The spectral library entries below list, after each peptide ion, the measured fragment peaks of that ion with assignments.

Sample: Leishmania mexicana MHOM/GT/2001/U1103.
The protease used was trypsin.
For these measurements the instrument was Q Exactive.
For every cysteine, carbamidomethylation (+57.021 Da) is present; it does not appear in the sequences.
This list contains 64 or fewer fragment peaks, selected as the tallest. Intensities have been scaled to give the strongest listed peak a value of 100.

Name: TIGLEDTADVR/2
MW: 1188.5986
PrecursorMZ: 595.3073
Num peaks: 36
84.045 5 imm. E-H2O
84.081 10
86.097 59 imm. L/I
91.058 4
101.071 11
102.055 2 imm. E
120.081 6
129.102 16
130.086 8
136.076 8
142.123 4
143.118 15 internal IG-CO
147.113 7
159.092 3
171.113 8 internal IG
173.128 4
175.119 14 y1
187.144 100 a2
201.123 3
215.139 15 b2
272.160 13 b3
274.187 43 y2
285.008 3
299.061 2
308.160 14
336.152 2
355.069 3
357.065 2
561.299 11 y5
574.282 8
676.327 7 y6
765.351 7
805.367 12 y7
918.447 2 y8
945.520 2
975.472 40 y9
Confidence: confident

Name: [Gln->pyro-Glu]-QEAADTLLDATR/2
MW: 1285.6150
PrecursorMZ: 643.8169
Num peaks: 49
101.071 12 imm. Q
102.055 13 imm. E
110.072 11
112.087 6 imm. R-NH3
115.087 11 internal AA-CO
116.072 3
120.081 71
129.102 42
130.087 24
136.076 53
143.082 12 internal AA
147.113 28
158.092 15 y1-NH3
159.077 3
169.134 6
175.119 98 y1
185.092 12
187.108 3
187.143 6 internal TL-CO
197.128 15 internal TL-H2O
201.124 7
213.087 37 a2
215.140 3 internal TL
217.081 22 internal DT
233.164 3
241.082 22 b2
258.109 22 internal AAD
270.109 3
276.166 6 y2
284.124 27 a3
312.119 100 b3
312.153 3
329.146 3
347.203 55 y3
355.160 7 a4
383.155 24 b4
462.230 56 y4
575.314 83 y5
581.224 8 b6-H2O
599.231 19 b6
600.226 3
688.400 55 y6
789.443 51 y7
859.470 6
860.453 7
861.477 12
886.469 3 y8-H2O
904.473 48 y8
975.502 6 y9
Confidence: confident